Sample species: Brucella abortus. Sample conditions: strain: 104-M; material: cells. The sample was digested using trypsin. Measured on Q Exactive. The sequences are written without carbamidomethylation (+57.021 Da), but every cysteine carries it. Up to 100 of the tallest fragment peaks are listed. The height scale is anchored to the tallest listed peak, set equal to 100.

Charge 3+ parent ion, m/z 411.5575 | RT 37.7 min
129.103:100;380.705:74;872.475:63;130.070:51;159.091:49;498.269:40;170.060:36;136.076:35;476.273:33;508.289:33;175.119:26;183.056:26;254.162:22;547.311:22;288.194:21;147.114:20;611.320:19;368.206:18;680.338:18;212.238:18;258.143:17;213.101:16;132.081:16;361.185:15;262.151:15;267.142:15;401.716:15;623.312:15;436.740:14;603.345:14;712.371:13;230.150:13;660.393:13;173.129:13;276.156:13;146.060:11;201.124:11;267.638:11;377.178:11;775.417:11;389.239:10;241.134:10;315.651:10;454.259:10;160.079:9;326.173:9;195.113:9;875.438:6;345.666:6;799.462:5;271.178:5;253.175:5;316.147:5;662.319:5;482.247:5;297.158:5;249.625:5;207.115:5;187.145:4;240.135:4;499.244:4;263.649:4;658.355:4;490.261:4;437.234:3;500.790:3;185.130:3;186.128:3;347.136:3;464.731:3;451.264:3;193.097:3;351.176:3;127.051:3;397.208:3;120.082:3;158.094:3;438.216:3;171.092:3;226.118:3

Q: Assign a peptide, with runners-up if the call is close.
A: MTKPDLASLEK (0.99)

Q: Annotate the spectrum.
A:
147.114 → y1
276.156 → y2
389.239 → y3
476.273 → y4
547.311 → y5
660.393 → y6
775.417 → y7
872.475 → y8
436.740 → y8^2
500.790 → y9^2
129.103 → y1-H2O
258.143 → y2-H2O
130.070 → y2-NH3^2
326.173 → internal-PDL
397.208 → internal-PDLA

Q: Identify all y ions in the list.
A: y1, y2, y3, y4, y5, y6, y7, y8 and y9.

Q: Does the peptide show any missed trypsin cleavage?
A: Count: 0.

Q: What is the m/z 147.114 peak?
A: The annotation at m/z 147.114 is y1, which stands for the last residue (K), charge 1+.

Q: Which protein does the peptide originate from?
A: 2,3,4,5-tetrahydropyridine-2,6-dicarboxylate N-succinyltransferase (dapD, Q576T5), residues 1 to 11.